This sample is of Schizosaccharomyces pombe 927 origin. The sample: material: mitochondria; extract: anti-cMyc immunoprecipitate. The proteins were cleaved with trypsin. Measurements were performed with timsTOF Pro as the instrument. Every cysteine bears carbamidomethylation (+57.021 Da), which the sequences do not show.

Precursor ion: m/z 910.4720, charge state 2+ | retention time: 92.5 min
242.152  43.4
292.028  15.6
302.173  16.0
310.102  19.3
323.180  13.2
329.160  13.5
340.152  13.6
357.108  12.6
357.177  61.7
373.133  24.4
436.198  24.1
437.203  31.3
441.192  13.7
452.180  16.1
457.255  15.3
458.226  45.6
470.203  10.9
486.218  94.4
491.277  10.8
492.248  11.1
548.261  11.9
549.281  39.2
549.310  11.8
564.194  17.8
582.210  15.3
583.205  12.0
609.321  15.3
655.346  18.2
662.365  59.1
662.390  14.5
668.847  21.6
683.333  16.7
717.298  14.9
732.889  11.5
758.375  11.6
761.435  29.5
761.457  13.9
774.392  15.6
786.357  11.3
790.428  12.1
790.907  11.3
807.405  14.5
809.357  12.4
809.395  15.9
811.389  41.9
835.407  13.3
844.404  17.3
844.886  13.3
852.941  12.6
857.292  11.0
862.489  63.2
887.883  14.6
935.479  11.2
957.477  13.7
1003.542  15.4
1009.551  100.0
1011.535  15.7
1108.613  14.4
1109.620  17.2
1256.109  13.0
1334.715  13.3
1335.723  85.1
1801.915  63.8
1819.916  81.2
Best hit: LQDEPEVFTVILTCR, very high, 99%
PTMs: only the fixed ones | Elemental formula: C80H130N20O26S | Precursor error: +6.0 ppm | Backbone bonds with an ion: 10 of 14 | Source protein: 3-keto-steroid reductase erg27 (erg27, O74732) | Protein's organism: Schizosaccharomyces pombe | Precursor neutral mass: 1818.929 Da
Annotation:
y3 +TCR 436.198
y4 +L 549.281
y5 +I 662.365
y6 +V 761.435
y7 +T 862.489
y8 +F 1009.551
y9 +V 1108.613
y11 +PE 1334.715
b2 +LQ 242.152
b3 +D 357.177
b4 +E 486.218
b7 +PEV 811.389
b3-NH3 340.152
a4 458.226
p 1819.916
int(QDE) 373.133
y9 iso1 1109.620